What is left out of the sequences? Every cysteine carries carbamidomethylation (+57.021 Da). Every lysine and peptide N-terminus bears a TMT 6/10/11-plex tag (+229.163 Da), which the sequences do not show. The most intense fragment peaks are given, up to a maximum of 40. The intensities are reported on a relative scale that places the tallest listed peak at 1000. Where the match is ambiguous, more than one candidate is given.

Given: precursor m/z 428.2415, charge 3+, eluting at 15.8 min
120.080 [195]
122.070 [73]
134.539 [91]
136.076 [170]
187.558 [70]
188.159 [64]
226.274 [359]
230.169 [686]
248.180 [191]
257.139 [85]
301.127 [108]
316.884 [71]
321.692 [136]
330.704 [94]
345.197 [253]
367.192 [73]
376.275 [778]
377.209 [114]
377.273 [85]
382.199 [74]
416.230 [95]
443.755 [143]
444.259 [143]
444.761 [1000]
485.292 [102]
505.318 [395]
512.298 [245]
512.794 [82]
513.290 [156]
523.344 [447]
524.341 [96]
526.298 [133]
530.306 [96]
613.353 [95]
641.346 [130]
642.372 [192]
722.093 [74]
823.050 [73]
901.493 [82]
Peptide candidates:
1. DPAQHEK - good, 95%
Mods: only the fixed ones
Chemical formula: C50[13C]8H93N13[15N]2O17
Theoretical neutral mass: 1281.7083 Da
Mass error: -4.4 ppm
Explained intensity: 40%
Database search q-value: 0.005
Protein: SWI/SNF-related matrix-associated actin-dependent regulator of chromatin subfamily E member 1-related (HMG20B, Q9P0W2)
Protein positions: 294-300
Observed mass: 1281.703 Da
Order not fixed by the main ion series: P2-A3
Peak annotations: {"376.275": "y1", "230.169": "whole tag", "505.318": "y2", "345.197": "b1", "642.372": "y3", "513.290": "b3", "321.692": "y3²⁺", "641.346": "b4", "377.209": "y4-NH3²⁺", "485.292": "a3", "613.353": "a4"}

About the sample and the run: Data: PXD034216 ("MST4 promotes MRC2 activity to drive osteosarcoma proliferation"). The sample comes from Homo sapiens. Conditions of this sample: strain: SaOS-2; material: osteosarcoma cells; tmt mix: MST4 overexpression and empty vector control, three replicates each. The proteins were cleaved with trypsin. Acquired on Orbitrap Fusion with HCD.